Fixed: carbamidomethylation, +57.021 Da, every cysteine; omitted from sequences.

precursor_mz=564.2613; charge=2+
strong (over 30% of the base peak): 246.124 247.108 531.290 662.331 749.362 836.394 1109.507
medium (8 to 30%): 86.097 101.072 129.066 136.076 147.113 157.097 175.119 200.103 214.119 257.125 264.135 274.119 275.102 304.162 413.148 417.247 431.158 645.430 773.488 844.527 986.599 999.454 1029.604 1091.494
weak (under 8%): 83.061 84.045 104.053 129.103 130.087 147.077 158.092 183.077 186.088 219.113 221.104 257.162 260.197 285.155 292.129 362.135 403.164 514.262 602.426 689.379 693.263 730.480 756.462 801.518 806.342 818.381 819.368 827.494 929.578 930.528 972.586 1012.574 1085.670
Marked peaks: 84.045 -> immonium E-H2O; 86.097 -> immonium L/I; 101.072 -> a1; 104.053 -> immonium M; 136.076 -> immonium Y; 158.092 -> y1-NH3; 175.119 -> y1; 264.135 -> a2; 274.119 -> b2-H2O; 275.102 -> b2-NH3; 292.129 -> b2; 304.162 -> y2; 362.135 -> b3-NH3; 417.247 -> y3; 514.262 -> y4-NH3; 531.290 -> y4; 662.331 -> y5; 693.263 -> b6-H2O; 749.362 -> y6; 818.381 -> y7-H2O; 819.368 -> y7-NH3; 836.394 -> y7; 999.454 -> y8
First choice: QYSSMNIER (0.99)
Modifications: none
Calculated mass: 1126.5077 Da
Mass error: +0.3 ppm
Matched intensity: 48%
Cleavages seen: 8 of 8
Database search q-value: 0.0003
Neutral mass: 1126.508 Da
Residues the ladder does not order: none

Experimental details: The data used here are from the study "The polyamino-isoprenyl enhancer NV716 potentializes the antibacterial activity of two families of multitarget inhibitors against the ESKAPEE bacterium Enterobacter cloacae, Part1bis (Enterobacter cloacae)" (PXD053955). Derived from Enterobacter cloacae. Conditions of this sample: strain: ATCC 23355; material: cell lysate; extract: streptavidin enrichment of click-labelled proteins. Peptides were generated by digestion with trypsin. Instrument | Q Exactive Plus. The peak lists were processed by MaxQuant, which moves fragments of known charge to their 1+ m/z.